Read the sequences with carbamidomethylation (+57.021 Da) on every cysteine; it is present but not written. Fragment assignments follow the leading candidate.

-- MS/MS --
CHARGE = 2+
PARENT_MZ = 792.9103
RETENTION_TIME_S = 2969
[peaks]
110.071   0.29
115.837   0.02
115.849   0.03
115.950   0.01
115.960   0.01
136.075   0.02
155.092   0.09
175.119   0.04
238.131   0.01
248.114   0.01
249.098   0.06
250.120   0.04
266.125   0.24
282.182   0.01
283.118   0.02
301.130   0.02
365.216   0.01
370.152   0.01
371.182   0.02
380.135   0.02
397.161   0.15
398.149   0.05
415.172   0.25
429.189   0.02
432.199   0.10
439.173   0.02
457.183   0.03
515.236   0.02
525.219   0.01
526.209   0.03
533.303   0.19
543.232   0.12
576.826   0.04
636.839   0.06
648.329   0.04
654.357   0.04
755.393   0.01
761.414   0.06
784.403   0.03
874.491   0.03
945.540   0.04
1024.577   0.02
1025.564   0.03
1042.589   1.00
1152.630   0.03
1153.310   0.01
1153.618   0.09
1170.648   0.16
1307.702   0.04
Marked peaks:
175.119 y1+
533.303 y5+
648.329 y6+
761.414 y7+
874.491 y8+
945.540 y9+
1042.589 y10+
1170.648 y11+
1307.702 y12+
654.357 y12++
415.172 b3+
543.232 b4+
1024.577 y10-H2O+
1025.564 y10-NH3+
1152.630 y11-H2O+
1153.618 y11-NH3+
576.826 y11-H2O++
397.161 b3-H2O+
398.149 b3-NH3+
525.219 b4-H2O+
526.209 b4-NH3+
250.120 a2+
515.236 a4+
784.403 precursor-NH3++
238.131 internal HQ-CO
266.125 internal HQ
282.182 internal PAI
301.130 internal YH
429.189 internal YHQ
110.071 H immonium
136.075 Y immonium
Rank 1: NYHQPAILN[Deamidated]SSALR
Conf.: confident
PTMs: deamidation on N9
Calculated mass: 1583.8056 Da
Mass error: +0.3 ppm
Share of listed intensity explained: 85%
Backbone bonds with an ion: 9 of 13
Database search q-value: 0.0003
Protein's organism: Homo sapiens
Observed mass: 1583.806 Da

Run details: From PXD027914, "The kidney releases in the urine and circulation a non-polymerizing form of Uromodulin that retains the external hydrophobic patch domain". In terms of species, the sample is from Homo sapiens. Sample details: material: urine; method: Orbitrap Exploris 480, FAIMS 3 compensation voltages, 180 min gradient. Digestion was done with trypsin. Which fragmentation method? HCD.